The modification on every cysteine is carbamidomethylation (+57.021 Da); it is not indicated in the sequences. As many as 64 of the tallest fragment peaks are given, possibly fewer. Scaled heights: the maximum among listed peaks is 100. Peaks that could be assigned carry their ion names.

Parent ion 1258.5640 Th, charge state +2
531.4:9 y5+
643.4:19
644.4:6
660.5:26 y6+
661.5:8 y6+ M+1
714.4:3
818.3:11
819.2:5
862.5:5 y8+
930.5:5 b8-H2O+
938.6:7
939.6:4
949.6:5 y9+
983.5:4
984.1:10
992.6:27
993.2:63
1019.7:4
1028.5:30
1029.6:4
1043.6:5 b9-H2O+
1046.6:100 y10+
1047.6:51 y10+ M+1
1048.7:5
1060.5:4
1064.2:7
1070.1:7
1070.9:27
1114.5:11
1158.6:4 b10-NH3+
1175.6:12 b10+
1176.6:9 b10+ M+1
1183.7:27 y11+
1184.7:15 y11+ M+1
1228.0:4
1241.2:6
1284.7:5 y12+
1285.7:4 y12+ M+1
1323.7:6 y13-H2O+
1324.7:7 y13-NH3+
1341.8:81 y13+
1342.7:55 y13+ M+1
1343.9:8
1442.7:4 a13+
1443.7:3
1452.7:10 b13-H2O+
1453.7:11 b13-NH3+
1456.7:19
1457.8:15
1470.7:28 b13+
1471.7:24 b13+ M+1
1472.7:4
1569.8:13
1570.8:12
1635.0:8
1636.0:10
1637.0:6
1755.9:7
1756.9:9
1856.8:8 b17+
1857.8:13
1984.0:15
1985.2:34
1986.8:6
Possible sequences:
- CNTAAPM(ox)WLNGTHPSSDEGIVSR: 90%
Calculated monoisotopic mass: 2515.1220 Da
Explained intensity: 54%
Backbone bonds with an ion: 8 of 22
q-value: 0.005
Species: Homo sapiens
Neutral mass: 2515.113 Da
Order not fixed by the main ion series: C1-N10, S16-D17, G19-R23

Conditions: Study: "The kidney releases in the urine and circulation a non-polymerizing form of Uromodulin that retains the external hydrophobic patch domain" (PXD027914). This sample is of Homo sapiens origin. The proteins underwent trypsin digestion. Peptide fragmentation: CID. The fragment scans are low resolution (about ±0.5 m/z).